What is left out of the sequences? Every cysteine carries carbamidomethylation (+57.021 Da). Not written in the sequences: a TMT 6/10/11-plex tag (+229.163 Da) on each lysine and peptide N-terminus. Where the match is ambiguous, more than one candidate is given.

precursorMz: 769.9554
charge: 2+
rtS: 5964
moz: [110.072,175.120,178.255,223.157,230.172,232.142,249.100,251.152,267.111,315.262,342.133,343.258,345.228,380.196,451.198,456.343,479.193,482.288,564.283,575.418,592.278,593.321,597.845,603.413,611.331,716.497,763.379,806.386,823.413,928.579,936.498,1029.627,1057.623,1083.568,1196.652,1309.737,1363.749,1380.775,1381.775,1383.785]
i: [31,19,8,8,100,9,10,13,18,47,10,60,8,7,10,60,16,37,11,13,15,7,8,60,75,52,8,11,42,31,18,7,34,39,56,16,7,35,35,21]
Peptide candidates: {"ILFLPDEHLGR": "99%"}
Modifications: only the fixed ones | Precursor mass error: +9.3 ppm | Cleavages seen: 9 of 10 | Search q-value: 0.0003 | Species: Desulfitobacterium hafniense | Order not shown by the fragments: P5-D6
Ions assigned: immonium H = 110.072, y1 = 175.120, int HL-CO = 223.157, intact tag = 230.172, y2 = 232.142, int EH-H2O = 249.100, int HL = 251.152, int EH = 267.111, a1 = 315.262, int PDE = 342.133, b1 = 343.258, y3 = 345.228, int EHL = 380.196, b2 = 456.343, int PDEH = 479.193, y4 = 482.288, a3 = 575.418, int PDEHL = 592.278, y5-H2O = 593.321, b8²⁺ = 597.845, b3 = 603.413, y5 = 611.331, b4 = 716.497, y7-NH3 = 806.386, y7 = 823.413, b6 = 928.579, y8 = 936.498, a7 = 1029.627, b7 = 1057.623, y9 = 1083.568, y10 = 1196.652

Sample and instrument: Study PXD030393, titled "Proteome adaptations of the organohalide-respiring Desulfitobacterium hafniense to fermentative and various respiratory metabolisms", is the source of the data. The material is from Desulfitobacterium hafniense DCB-2. Conditions of this sample: strain: DCB-2; material: cells; extract: OFF-Gel peptide fraction; fraction: 05. Digestion protease: trypsin. The instrument was Orbitrap Fusion Lumos, and the fragmentation method was HCD.